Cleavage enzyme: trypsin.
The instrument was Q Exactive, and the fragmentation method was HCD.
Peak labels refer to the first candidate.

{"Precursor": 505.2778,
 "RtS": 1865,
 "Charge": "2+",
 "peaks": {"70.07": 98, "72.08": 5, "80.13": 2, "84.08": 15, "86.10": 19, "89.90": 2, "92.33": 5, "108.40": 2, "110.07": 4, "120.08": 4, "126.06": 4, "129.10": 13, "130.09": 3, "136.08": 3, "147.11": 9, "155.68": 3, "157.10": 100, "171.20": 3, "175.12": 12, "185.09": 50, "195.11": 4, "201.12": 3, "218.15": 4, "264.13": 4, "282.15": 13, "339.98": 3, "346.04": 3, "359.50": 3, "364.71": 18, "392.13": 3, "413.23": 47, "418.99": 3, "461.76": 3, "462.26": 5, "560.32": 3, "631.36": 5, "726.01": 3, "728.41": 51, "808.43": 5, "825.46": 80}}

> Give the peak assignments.
immonium P = 70.07; immonium V = 72.08; a2 = 157.10; y1 = 175.12; b2 = 185.09; internal PP = 195.11; b3-H2O = 264.13; b3 = 282.15; y7^2 = 364.71; y8^2 = 413.23; y9^2 = 461.76; y5 = 560.32; y6 = 631.36; y7 = 728.41; y8-NH3 = 808.43; y8 = 825.46

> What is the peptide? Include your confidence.
SPPPASAVQR [almost certain]